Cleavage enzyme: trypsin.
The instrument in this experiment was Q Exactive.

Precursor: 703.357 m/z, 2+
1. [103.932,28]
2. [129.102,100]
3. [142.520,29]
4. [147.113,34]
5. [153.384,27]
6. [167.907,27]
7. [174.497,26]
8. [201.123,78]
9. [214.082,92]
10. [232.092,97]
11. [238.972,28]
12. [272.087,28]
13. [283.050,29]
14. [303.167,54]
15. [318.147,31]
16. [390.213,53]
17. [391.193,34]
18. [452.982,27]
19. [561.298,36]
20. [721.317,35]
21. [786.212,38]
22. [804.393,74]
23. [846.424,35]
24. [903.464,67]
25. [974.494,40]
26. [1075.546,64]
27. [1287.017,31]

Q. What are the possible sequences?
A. SSGVTAVSQQAWGK (99%)

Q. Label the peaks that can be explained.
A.
129.10 → y1-H2O+
232.09 → b3+
214.08 → b3-H2O+
201.12 → int VT
804.39 → y7+
903.46 → y8+
1075.55 → y10+
390.21 → y3+
974.49 → y9+
147.11 → y1+

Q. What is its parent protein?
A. Transmembrane protein 214 (TMEM214, A0A671U0S2), residues 514 to 527.

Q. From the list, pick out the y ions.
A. y1, y3, y7, y8, y9 and y10.

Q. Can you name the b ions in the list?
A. b3.